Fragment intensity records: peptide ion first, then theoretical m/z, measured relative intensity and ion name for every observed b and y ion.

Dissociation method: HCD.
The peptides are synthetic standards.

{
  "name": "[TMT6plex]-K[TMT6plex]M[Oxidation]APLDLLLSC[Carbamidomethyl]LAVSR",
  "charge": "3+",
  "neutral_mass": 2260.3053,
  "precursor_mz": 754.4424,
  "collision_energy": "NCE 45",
  "x": [175.119, 262.151, 294.218, 361.219, 367.735, 403.254, 432.257, 508.322, 545.341, 565.836, 566.331, 587.428, 622.378, 678.920, 705.371, 734.464, 735.462, 792.403, 905.487, 1018.571, 1131.655, 1246.682, 1359.766, 1456.819, 1527.856],
  "intensity": [57, 17, 33, 13, 13, 13, 23, 7, 20, 100, 43, 30, 40, 17, 23, 7, 7, 70, 67, 37, 57, 17, 7, 17, 7],
  "ann": ["y1", "y2", "b1++", "y3", "b2++", "b3++", "y4", "b5++", "y5", "b6++", "y10++", "b1", "b7++", "b8++", "y6", "b2", "b9++", "y7", "y8", "y9", "y10", "y11", "y12", "y13", "y14"]
}

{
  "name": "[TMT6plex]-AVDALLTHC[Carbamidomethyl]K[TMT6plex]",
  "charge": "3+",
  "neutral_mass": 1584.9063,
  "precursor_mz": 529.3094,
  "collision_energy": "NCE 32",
  "x": [301.207, 337.186, 376.276, 387.710, 400.276, 444.252, 500.794, 515.303, 525.811, 536.306, 586.340, 605.826, 643.360, 673.365, 699.424, 774.413, 812.508, 887.497, 913.556],
  "intensity": [3, 60, 25, 29, 3, 8, 1, 26, 5, 100, 42, 3, 1, 41, 77, 28, 33, 6, 24],
  "ann": ["b1", "y3++", "y1", "y4++", "b2", "y5++", "y6++", "b3", "b8++", "y2", "b4", "b9++", "y9++", "y3", "b5", "y4", "b6", "y5", "b7"]
}

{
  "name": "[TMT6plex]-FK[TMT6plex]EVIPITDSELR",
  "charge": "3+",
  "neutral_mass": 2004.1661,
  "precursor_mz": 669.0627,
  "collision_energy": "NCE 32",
  "x": [175.119, 288.203, 367.752, 377.239, 432.273, 465.748, 481.807, 504.278, 522.290, 538.349, 586.876, 619.305, 643.418, 693.942, 720.352, 751.455, 794.971, 814.975, 833.436, 859.492, 863.539, 916.034, 930.489, 962.608, 1043.573, 1075.692, 1142.642, 1271.684],
  "intensity": [10, 30, 3, 2, 31, 9, 66, 29, 1, 100, 7, 3, 13, 5, 13, 30, 6, 4, 5, 22, 3, 4, 62, 8, 9, 13, 4, 2],
  "ann": ["y1", "y2", "b2++", "b1", "b3++", "y8++", "b4++", "y4", "y9++", "b5++", "b6++", "y5", "b7++", "b8++", "y6", "b9++", "b10++", "y12++", "y7", "b11++", "b3", "b12++", "y8", "b4", "y9", "b5", "y10", "y11"]
}